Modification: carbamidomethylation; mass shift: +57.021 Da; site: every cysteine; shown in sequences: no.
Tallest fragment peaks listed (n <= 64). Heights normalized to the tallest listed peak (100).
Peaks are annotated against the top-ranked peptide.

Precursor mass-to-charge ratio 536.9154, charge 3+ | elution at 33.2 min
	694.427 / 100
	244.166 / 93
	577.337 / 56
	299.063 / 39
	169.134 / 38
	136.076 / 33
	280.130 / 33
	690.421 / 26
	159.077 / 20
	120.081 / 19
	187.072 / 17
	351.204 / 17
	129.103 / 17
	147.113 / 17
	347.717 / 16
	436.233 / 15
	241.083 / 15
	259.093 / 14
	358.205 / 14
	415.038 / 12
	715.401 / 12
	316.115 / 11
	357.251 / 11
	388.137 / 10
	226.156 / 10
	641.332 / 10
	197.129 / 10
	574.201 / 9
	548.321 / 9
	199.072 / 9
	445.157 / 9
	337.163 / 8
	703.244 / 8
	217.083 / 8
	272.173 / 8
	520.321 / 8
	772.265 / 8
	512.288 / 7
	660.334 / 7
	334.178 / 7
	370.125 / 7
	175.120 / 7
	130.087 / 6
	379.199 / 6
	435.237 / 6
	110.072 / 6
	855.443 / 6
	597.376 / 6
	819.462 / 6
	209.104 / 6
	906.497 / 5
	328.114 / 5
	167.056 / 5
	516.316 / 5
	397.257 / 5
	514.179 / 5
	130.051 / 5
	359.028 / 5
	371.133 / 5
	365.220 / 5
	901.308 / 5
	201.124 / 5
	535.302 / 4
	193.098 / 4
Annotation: 147.113 = y1 +K, 244.166 = y2 +P, 357.251 = y3 +I, 577.337 = y5 +GY, 690.421 = y6 +L, 819.462 = y7 +E, 906.497 = y8 +S, 187.072 = b2 +DA, 316.115 = b3 +E, 445.157 = b4 +E, 574.201 = b5 +E, 703.244 = b6 +E, 129.103 = y1-H2O, 130.087 = y1-NH3, 226.156 = y2-H2O, 772.265 = b7-H2O, 901.308 = b8-H2O, 159.077 = a2, 334.178 = internal-LGY, 370.125 = internal-EEE-H2O, 388.137 = internal-EEE, 136.076 = immonium Y
Best hit: DAEEEESELGYIPK, probability 99%
Molecular formula: C69H105N15O29; Theoretical neutral mass: 1607.7203 Da; Explained intensity: 42%; Protein: YLP motif-containing protein 1 (YLPM1, P49750); Protein positions: 2029-2042; Species: Homo sapiens; Observed mass: 1607.724 Da

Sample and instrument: The analysed material came from Homo sapiens. The digestion used trypsin. The fragments were produced by HCD.